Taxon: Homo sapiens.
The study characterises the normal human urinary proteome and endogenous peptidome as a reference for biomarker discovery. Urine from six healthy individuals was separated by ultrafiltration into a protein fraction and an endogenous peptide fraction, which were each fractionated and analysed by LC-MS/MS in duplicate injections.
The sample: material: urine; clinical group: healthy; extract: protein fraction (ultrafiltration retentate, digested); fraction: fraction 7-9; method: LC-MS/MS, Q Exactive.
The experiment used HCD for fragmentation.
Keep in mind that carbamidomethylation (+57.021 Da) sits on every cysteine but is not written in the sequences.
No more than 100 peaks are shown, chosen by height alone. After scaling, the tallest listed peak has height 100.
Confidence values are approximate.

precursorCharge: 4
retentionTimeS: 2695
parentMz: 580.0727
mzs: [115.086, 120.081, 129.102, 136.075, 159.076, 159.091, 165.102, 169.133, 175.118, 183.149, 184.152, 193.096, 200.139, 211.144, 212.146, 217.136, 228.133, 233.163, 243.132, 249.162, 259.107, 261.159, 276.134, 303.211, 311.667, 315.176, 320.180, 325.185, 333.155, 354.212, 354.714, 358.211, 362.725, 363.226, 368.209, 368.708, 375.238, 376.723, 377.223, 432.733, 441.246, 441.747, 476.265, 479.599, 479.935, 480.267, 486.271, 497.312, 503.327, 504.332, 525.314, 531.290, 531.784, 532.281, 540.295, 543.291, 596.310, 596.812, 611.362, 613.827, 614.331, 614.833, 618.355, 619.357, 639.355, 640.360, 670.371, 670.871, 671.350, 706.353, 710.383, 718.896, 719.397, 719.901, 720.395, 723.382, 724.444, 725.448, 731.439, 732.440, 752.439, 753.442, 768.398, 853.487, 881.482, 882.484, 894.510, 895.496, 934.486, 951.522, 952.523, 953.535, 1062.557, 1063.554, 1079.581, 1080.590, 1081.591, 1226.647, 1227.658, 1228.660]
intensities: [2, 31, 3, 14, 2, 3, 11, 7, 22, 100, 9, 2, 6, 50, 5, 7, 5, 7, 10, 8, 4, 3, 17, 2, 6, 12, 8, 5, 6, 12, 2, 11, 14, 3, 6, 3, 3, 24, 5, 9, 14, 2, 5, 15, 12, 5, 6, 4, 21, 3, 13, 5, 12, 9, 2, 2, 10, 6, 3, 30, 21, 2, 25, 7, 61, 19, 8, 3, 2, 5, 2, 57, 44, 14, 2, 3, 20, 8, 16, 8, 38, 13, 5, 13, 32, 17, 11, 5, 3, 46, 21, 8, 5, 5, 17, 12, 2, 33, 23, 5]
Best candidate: GTRPINLEPIFQGYIDSLKR
Confidence in the match: 99%
Modified residues: none
Theoretical neutral mass: 2316.2590 Da
Precursor mass error: +1.2 ppm
Bond coverage: 16 of 19
Observed mass: 2316.262 Da
Marked peaks:
- y1+, 175.118
- y2+, 303.211
- y4+, 503.327
- y5+, 618.355
- y6+, 731.439
- y7+, 894.510
- y8+, 951.522
- y8++, 476.265
- y9+, 1079.581
- y9++, 540.295
- y10+, 1226.647
- y10++, 613.827
- y11++, 670.371
- y12++, 718.896
- y12+++, 479.599
- b2+, 159.076
- b3+, 315.176
- b5+, 525.314
- b6+, 639.355
- b6++, 320.180
- b7+, 752.439
- b7++, 376.723
- b8+, 881.482
- b8++, 441.246
- y3-NH3++, 200.139
- y9-NH3+, 1062.557
- y9-H2O++, 531.290
- y9-NH3++, 531.784
- y12-NH3++, 710.383
- b6-NH3++, 311.667
- b7-NH3++, 368.209
- b8-NH3++, 432.733
- a6+, 611.362
- a7+, 724.444
- a8+, 853.487
- internal PI-CO, 183.149
- internal PI, 211.144
- internal IN, 228.133
- internal IF-CO, 233.163
- internal LE, 243.132
- internal IF, 261.159
- internal FQ, 276.134
- internal PIN, 325.185
- internal FQG, 333.155
- internal PIF, 358.211
- internal PIFQ, 486.271
- internal PIFQG, 543.291
- internal PIFQGY, 706.353
- imm(F), 120.081
- imm(Y), 136.075
- internal PI-CO iso1, 184.152
- internal PI iso1, 212.146
- b7-NH3++ iso1, 368.708
- b7++ iso1, 377.223
- b8++ iso1, 441.747
- y12+++ iso1, 479.935
- y12+++ iso2, 480.267
- y4+ iso1, 504.332
- y9-NH3++ iso1, 532.281
- y10++ iso1, 614.331
- y10++ iso2, 614.833
- y5+ iso1, 619.357
- b6+ iso1, 640.360
- y11++ iso1, 670.871
- y12++ iso1, 719.397
- y12++ iso2, 719.901
- a7+ iso1, 725.448
- y6+ iso1, 732.440
- b7+ iso1, 753.442
- b8+ iso1, 882.484
- y8+ iso1, 952.523
- y9-NH3+ iso1, 1063.554
- y9+ iso1, 1080.590
- y9+ iso2, 1081.591
- y10+ iso1, 1227.658
- y10+ iso2, 1228.660